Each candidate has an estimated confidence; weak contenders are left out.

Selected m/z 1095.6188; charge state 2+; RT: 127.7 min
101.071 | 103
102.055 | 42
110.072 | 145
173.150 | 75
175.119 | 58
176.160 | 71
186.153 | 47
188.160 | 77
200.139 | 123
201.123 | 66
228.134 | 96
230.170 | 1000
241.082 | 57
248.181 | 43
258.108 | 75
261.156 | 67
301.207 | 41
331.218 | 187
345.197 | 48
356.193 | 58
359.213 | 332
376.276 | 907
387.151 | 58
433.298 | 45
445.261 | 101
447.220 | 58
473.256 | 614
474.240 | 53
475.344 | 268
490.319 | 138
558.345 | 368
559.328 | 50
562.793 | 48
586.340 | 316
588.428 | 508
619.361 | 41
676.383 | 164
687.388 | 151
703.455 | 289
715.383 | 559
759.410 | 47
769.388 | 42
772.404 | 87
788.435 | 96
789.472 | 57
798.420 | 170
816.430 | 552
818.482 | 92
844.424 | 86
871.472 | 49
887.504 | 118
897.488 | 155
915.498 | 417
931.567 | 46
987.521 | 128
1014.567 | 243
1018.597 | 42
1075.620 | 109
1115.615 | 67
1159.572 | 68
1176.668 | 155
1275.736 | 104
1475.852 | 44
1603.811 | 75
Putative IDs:
1) (tmt)-ENIETVVTGSLDDLVK(tmt) [99%]
Modified residues: a TMT 6/10/11-plex tag on the N-terminus and a TMT 6/10/11-plex tag on K16; Calculated monoisotopic mass: 2189.2197 Da; Precursor error: +1.5 ppm; Intensity explained: 79%; Order not shown by the fragments: none
Explained peaks: 102.06 immonium E; 200.14 int NI-28; 201.12 int TV; 228.13 int NI; 230.17 cleaved tag; 331.22 a1; 359.21 b1; 376.28 y1; 445.26 a2; 473.26 b2; 475.34 y2; 558.35 a3; 586.34 b3; 588.43 y3; 687.39 a4; 703.46 y4; 715.38 b4; 788.44 a5; 798.42 b5-18; 816.43 b5; 818.48 y5; 887.50 a6; 897.49 b6-18; 915.50 b6; 931.57 y6; 1014.57 b7; 1018.60 y7; 1075.62 y8; 1115.62 b8; 1176.67 y9; 1275.74 y10; 1475.85 y12

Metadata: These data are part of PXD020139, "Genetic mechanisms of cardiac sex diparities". The sample is from Mus musculus. Sample conditions: material: heart; mixed conditions: sexes and strains or genotypes in one TMT set; fraction: 3. enzyme=trypsin. The spectra come from Q Exactive HF, and fragmentation was by HCD.